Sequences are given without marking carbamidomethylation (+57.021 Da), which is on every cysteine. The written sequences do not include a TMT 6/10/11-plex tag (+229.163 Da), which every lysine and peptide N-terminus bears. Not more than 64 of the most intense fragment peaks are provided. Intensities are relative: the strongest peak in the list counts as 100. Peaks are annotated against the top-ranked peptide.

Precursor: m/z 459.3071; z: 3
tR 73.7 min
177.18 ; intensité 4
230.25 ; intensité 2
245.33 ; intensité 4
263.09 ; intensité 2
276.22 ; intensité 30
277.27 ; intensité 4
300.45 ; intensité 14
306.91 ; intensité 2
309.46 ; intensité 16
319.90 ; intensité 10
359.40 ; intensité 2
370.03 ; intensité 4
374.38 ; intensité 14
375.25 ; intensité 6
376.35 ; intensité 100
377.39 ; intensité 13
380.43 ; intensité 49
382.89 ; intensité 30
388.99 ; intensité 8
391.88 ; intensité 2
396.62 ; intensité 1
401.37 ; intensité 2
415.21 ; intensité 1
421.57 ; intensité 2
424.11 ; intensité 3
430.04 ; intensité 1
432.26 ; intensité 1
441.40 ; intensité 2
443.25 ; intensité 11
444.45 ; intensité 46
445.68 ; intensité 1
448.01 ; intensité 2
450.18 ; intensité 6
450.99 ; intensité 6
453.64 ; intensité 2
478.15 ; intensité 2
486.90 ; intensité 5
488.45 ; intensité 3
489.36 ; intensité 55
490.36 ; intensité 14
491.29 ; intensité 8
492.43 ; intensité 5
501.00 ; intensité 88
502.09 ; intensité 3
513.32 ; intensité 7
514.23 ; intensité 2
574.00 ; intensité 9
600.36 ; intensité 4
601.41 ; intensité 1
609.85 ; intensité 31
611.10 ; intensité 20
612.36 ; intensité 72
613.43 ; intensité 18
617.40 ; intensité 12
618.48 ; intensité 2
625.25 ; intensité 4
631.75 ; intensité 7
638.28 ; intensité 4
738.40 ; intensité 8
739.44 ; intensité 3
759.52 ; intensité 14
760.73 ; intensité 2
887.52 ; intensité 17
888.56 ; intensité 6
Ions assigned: 245.33 -> y2(2+) | 306.91 -> b4(2+) | 309.46 -> y3(2+) | 376.35 -> y1 | 377.39 -> y1 M+1 | 380.43 -> b5(2+) | 382.89 -> y4(2+) | 444.45 -> b6(2+) | 489.36 -> y2 | 490.36 -> y2 M+1 | 501.00 -> b7(2+) | 513.32 -> b3 | 514.23 -> b3 M+1 | 600.36 -> y3-17 | 601.41 -> y3-17 M+1 | 612.36 -> b4 | 613.43 -> b4 M+1 | 617.40 -> y3 | 618.48 -> y3 M+1 | 759.52 -> b5 | 887.52 -> b6 | 888.56 -> b6 M+1
Sequences that fit: {"GILVFQLK": "secure, 99%"}
Theoretical neutral mass: 1374.9005 Da | Mass error: -0.7 ppm | Share of listed intensity explained: 69% | Backbone bonds with an ion: 5 of 7 | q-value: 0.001 | Protein match: Afadin (AFDN, P55196) | Residues: 337-344 | Order taken from the database: G1-L3

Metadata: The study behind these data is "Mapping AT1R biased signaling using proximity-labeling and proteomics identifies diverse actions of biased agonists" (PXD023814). Sample species: Homo sapiens. The digesting enzyme was trypsin. Fragmented by CID. Fragment masses are of low resolution, good to about 0.5 m/z.